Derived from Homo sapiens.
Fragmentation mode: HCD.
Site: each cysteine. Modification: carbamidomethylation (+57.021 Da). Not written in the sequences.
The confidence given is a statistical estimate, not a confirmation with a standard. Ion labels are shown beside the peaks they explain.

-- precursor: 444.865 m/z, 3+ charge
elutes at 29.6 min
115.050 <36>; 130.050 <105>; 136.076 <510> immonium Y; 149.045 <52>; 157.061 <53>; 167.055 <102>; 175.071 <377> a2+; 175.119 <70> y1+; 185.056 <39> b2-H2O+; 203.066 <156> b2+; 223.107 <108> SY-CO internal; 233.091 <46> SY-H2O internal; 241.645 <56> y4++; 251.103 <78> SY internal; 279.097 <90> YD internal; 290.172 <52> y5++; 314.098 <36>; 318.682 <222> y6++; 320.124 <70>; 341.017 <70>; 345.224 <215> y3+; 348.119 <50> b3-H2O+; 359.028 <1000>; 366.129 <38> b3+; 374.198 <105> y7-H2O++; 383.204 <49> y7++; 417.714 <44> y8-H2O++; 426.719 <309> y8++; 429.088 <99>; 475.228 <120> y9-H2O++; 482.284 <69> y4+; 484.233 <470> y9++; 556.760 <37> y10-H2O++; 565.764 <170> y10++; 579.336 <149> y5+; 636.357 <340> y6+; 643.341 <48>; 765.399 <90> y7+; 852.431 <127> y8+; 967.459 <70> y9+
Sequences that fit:
1. DSYDSEGPHGLR, probability 99%
Elemental formula: C55H81N17O22; Backbone bonds with an ion: 9 of 11; Neutral mass: 1331.573 Da; Stretches of unproven order: D1-S2, G10-L11